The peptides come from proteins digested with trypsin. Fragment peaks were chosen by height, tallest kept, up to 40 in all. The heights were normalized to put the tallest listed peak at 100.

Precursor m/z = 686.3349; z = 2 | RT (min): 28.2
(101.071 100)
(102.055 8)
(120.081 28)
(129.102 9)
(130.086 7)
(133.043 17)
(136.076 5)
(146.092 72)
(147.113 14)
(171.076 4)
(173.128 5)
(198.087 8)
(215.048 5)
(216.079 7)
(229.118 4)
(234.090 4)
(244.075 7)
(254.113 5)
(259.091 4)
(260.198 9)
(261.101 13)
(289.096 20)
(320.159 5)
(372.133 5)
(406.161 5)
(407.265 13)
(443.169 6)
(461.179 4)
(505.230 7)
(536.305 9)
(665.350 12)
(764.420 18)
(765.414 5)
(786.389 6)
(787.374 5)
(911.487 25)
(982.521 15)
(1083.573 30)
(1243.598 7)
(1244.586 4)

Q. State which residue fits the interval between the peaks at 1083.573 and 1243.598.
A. The gap is 160.025, which matches cysteine (C) with carbamidomethylation, residue mass 160.031.

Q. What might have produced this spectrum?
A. [Carbamidomethyl]-AC[Carbamidomethyl]TAFVEEFLK [probable, 85%]

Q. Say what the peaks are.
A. a1 (101.071), Imm-E (102.055), Imm-F (120.081), y1-H2O (129.102), y1-NH3 (130.086), Imm-C(cam) (133.043), y1 (147.113), int. VE (229.118), int. EE (259.091), y2 (260.198), a2 (261.101), b2 (289.096), int. TAF (320.159), b3-H2O (372.133), int. EEF (406.161), y3 (407.265), b4-H2O (443.169), b4 (461.179), int. FVEE (505.230), y4 (536.305), y5 (665.350), y6 (764.420), y7 (911.487), y8 (982.521), y9 (1083.573), y10 (1243.598)